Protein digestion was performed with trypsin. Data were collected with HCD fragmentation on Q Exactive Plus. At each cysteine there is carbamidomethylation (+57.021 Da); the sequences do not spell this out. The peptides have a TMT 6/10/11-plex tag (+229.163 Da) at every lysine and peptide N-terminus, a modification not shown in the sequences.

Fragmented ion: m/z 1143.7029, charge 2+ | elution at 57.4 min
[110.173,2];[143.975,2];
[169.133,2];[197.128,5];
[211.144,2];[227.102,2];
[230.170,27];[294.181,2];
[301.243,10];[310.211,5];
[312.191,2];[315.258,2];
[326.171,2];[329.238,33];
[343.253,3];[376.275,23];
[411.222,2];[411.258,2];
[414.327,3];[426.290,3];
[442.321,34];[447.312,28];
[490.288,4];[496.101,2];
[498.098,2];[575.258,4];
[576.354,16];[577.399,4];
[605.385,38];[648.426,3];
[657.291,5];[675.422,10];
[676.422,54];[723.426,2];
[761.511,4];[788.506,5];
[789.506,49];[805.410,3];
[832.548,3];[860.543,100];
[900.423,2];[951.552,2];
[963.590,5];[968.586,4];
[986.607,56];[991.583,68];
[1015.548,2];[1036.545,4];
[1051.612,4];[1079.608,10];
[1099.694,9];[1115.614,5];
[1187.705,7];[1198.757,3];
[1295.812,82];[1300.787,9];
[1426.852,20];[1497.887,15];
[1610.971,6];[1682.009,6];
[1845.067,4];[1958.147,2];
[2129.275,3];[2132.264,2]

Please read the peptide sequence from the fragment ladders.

The precursor's neutral mass is 2285.391 Da, given m/z 1143.7029 and charge 2+.

y ions read from the C-terminal end; the starting point is water plus a proton (19.018):
y1 376.275: +357.257 = K(+229.16)
y2 447.312: +71.037 = A
y3 576.354: +129.042 = E
y4 675.422: +99.068 = V
y5 788.506: +113.084 = L/I
y7 986.607: +198.101 = a gap that could be P + T
y8 1099.694: +113.087 = L/I
y9 1198.757: +99.063 = V
y10 1295.812: +97.055 = P
y11 1426.852: +131.040 = M
y12 1497.887: +71.035 = A
y13 1610.971: +113.084 = L/I
y14 1682.009: +71.038 = A
y15 1845.067: +163.058 = Y
y16 1958.147: +113.080 = L/I
From the final y ion to the full peptide (MH+): 328.25 = V with the terminal +229.16

Reading from the N-terminal end, the b series starts at a proton (1.007):
b1 329.238: +328.231 = V with the terminal +229.16
b2 442.321: +113.083 = L/I
b3 605.385: +163.064 = Y
b4 676.422: +71.037 = A
b5 789.506: +113.084 = L/I
b6 860.543: +71.037 = A
b7 991.583: +131.040 = M
b9 1187.705: +196.122 = a gap that could be P + V
b10 1300.787: +113.082 = L/I

Combined: VLYALAMPVL[gap 198.101]LVEAK. These steps give only the mass of each gap. L = Leu or Ile.

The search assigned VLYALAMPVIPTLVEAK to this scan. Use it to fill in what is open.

198.101: PT, 198.100 by calculation
Its calculated mass is 2285.384 Da, and the precursor gives 2285.391.

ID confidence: high
Labelled peaks:
  169.133 int. PV-CO
  197.128 int. PV
  211.144 int. IP
  230.170 cleaved tag
  294.181 int. IPT-H2O
  301.243 a1
  310.211 int. PVI
  312.191 int. IPT
  329.238 b1
  376.275 y1
  411.258 int. VIPT
  414.327 a2
  442.321 b2
  447.312 y2
  576.354 y3
  605.385 b3
  648.426 a4
  675.422 y4
  676.422 b4
  761.511 a5
  788.506 y5
  789.506 b5
  832.548 a6
  860.543 b6
  963.590 a7
  986.607 y7
  991.583 b7
  1099.694 y8
  1187.705 b9
  1198.757 y9
  1295.812 y10
  1300.787 b10
  1426.852 y11
  1497.887 y12
  1610.971 y13
  1682.009 y14
  1845.067 y15
  1958.147 y16